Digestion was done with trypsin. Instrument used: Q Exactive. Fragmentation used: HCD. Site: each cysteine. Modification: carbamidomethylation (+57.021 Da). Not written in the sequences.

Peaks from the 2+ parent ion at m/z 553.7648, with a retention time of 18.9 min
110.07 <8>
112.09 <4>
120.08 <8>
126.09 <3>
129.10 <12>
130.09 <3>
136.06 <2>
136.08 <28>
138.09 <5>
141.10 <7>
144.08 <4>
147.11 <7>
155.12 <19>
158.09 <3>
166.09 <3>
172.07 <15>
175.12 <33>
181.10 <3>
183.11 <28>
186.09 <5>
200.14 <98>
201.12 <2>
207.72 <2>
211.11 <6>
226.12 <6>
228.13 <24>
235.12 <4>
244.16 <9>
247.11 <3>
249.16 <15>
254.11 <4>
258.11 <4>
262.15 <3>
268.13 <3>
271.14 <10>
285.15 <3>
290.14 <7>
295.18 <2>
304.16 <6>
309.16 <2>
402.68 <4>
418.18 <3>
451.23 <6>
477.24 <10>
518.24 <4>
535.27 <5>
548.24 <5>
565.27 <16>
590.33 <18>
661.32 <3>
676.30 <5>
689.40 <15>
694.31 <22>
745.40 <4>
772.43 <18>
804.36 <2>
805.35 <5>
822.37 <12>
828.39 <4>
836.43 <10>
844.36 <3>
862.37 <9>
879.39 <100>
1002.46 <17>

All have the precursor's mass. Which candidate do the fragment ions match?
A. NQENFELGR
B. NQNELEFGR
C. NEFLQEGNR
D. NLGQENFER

D. How many b and y ions does each candidate match? 1 for A, 1 for B, 1 for C and 9 for D.

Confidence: confident, 99%
Matched peaks:
mz,ion
112.09,imm. R-NH3
120.08,imm. F
158.09,y1-NH3
175.12,y1
186.09,GQ internal
200.14,a2
211.11,b2-NH3
228.13,b2
258.11,QE internal
268.13,b3-NH3
285.15,b3
304.16,y2
402.68,y6-H2O²⁺
451.23,y3
548.24,y4-NH3
565.27,y4
676.30,y5-H2O
694.31,y5
804.36,y6-H2O
805.35,y6-NH3
822.37,y6
862.37,y7-NH3
879.39,y7